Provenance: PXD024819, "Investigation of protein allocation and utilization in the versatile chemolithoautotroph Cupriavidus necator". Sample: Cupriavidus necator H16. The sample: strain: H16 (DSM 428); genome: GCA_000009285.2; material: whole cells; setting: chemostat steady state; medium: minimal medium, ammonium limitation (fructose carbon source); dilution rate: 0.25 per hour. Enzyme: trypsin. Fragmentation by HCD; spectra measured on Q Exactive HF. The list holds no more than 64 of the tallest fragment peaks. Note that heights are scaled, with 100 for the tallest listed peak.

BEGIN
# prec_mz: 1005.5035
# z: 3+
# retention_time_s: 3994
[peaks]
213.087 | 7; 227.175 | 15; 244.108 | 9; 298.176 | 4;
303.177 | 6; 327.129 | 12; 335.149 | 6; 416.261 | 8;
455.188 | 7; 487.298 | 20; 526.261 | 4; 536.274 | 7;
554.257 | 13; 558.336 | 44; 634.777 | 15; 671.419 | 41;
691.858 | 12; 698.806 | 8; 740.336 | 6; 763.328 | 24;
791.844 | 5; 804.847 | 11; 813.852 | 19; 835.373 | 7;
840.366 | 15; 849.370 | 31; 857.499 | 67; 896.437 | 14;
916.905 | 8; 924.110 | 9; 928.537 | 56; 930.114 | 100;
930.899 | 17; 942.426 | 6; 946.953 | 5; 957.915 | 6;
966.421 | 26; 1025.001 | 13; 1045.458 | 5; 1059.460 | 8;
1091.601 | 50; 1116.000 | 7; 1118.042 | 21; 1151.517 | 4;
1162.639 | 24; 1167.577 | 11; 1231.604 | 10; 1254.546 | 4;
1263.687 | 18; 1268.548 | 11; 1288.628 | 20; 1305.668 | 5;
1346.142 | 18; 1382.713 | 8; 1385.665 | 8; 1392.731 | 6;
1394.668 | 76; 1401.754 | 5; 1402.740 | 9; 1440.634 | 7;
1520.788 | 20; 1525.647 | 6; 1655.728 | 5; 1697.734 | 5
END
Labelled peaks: y2 +QR at 303.177; y3 +L at 416.261; y4 +A at 487.298; y5 +A at 558.336; y6 +L at 671.419; y7 +W at 857.499; y8 +A at 928.537; y9 +Y at 1091.601; y10 +A at 1162.639; y11 +T at 1263.687; y12 +E at 1392.731; y14 +GA at 1520.788; y17++ +PC(+57.02)D at 946.953; y18++ +R at 1025.001; y19++ +W at 1118.042; y20++ +V at 1167.577; y21++ +Q at 1231.604; y22++ +N at 1288.628; y23++ +N(+0.98) at 1346.142; y24++ +P at 1394.668; y24+++ at 930.114; b2 +LI at 227.175; y24-H2O++ at 1385.665; b5-NH3 at 536.274; int(PN(+0.98)) at 213.087; int(PN(+0.98)N) at 327.129; int(PN(+0.98)NQ) at 455.188; int(PN(+0.98)NQV) at 554.257; int(PN(+0.98)NQVW) at 740.336
Shortlist:
1) LIPN(+0.98)NQVWRPC(+57.02)DGAETAYAWLAALQR [85%]
PTMs: deamidation on N4 and carbamidomethylation on C11; Precursor mass error: +0.6 ppm; Bonds covered: 20 of 25; From protein: Transketolase, plasmid (cbbTP, P21726); Residues: 490-515; Neutral mass: 3013.489 Da; Order taken from the database: P10-D12, G13-A14, Q25-R26